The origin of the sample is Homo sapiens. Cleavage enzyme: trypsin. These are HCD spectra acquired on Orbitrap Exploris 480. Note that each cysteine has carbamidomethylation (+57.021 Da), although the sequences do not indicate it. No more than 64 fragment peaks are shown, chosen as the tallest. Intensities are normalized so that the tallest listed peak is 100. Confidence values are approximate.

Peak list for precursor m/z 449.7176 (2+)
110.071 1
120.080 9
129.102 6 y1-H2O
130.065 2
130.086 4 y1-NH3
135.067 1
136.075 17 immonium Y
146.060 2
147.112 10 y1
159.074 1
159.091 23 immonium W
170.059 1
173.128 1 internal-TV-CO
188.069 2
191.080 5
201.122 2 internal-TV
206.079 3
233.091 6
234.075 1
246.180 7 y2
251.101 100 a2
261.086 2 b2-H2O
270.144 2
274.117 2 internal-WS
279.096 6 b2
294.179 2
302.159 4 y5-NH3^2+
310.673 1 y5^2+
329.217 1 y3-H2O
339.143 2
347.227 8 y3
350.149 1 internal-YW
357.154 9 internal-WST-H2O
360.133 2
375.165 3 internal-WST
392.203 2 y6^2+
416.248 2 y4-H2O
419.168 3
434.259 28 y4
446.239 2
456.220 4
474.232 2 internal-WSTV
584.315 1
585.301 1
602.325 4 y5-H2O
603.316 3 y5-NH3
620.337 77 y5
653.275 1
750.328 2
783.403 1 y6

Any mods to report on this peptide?
Nope.

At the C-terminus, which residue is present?
K, that is, lysine.

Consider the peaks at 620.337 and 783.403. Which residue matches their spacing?
They sit 163.066 apart, and that matches tyrosine (Y) (residue mass 163.063).

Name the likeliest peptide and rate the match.
DYWSTVK 99%

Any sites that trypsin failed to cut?
Zero.

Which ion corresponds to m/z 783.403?
At m/z 783.403 the ion is y6, which denotes the last 6 residues (YWSTVK), charge 1+.

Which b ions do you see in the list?
b2.